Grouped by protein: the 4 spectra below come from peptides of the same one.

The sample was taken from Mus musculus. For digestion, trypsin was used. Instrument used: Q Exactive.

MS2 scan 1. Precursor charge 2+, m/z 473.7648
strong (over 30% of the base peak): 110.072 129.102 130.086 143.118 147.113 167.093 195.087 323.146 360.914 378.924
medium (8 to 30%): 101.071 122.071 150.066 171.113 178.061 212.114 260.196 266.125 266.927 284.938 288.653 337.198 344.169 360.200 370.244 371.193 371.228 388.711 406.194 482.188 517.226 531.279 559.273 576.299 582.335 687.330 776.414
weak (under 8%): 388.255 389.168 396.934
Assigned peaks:
147.113 y1 +K
260.196 y2 +L
388.255 y3 +Q
582.335 y5 +GH
360.200 y6++ +H
776.414 y7 +G
388.711 y7++
171.113 b2 +GL
559.273 b6
687.330 b7 +Q
344.169 b7++
129.102 y1-H2O
130.086 y1-NH3
370.244 y3-H2O
371.228 y3-NH3
143.118 a2
531.279 a6
167.093 int(GH-CO)
195.087 int(GH)
266.125 int(HQ)
323.146 int(GHQ)
389.168 int(GHGH)
101.071 immonium Q
110.072 immonium H
Peptide candidates: {"GLGHGHQLK": "99%"}

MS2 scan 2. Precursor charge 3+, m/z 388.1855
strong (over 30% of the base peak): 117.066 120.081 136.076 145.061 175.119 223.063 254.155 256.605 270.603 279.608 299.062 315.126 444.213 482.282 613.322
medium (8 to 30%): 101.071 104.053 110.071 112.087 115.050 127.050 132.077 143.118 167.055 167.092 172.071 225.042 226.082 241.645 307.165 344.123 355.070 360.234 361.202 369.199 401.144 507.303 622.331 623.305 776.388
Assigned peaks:
175.119 y1 +R
369.199 y2 +H(cam)
482.282 y3 +L
241.645 y3++
613.322 y4 +M
307.165 y4++
776.388 y5 +Y
145.061 b2 +SG
444.213 y6-NH3++
127.050 b2-H2O
117.066 a2
101.071 immonium Q
104.053 immonium M
110.071 immonium H
112.087 immonium R-NH3
136.076 immonium Y
Peptide candidates: {"SGNQYMLH(cam)R": "90%"}

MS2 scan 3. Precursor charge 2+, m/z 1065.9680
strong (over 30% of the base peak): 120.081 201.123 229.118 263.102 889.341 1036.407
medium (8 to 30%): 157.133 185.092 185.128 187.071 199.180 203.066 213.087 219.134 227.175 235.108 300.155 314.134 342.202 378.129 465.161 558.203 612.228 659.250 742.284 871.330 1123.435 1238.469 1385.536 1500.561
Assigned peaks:
219.134 y2 +LS
213.087 b2 +DP
558.203 b5 +N(deam)TE
659.250 b6 +T
889.341 b8 +TE
1036.407 b9 +F
1123.435 b10 +S
1238.469 b11 +D
1385.536 b12 +F
1500.561 b13 +D
201.123 y2-H2O
742.284 b7-H2O
871.330 b8-H2O
185.092 a2
157.133 int(AL-CO)
185.128 int(AL)
187.071 int(DA)
199.180 int(LL-CO)
203.066 int(SD)
227.175 int(LL)
229.118 int(DL)
235.108 int(FS)
263.102 int(DF)
300.155 int(LDA)
314.134 int(PN(deam)T)
342.202 int(DLL)
378.129 int(DFD)
465.161 int(SDFD)
120.081 immonium F
Peptide candidates: {"DPN(deam)TETTEFSDFDLLDALS": "95%"}

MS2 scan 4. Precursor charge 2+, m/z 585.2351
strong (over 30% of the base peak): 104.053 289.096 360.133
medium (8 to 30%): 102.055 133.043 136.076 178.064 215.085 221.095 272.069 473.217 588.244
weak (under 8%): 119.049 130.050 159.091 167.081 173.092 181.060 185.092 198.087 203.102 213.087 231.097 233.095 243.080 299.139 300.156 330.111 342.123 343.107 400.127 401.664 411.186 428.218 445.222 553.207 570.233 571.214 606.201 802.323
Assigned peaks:
221.095 y2 +MA
289.096 b2 +C(cam)Q
360.133 b3 +A
473.217 b4 +L
588.244 b5 +D
272.069 b2-NH3
342.123 b3-H2O
343.107 b3-NH3
570.233 b5-H2O
571.214 b5-NH3
802.323 b7-H2O
133.043 a1
445.222 a4
203.102 int(TE-CO)
213.087 int(TE-H2O)
215.085 int(MT-H2O)
231.097 int(TE)
233.095 int(MT)
300.156 int(ALD)
102.055 immonium E
104.053 immonium M
Peptide candidates: {"C(cam)QALDMTEMA": "99%"}

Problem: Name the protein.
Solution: Kininogen-1 (Kng1, O08677).

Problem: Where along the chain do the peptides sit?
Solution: SGNQYMLHR (50-58), CQALDMTEMA (369-378), GLGHGHQLK (467-475), DPNTETTEFSDFDLLDALS (643-661).

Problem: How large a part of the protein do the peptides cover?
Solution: covered=47; length=661 residues; coverage=7%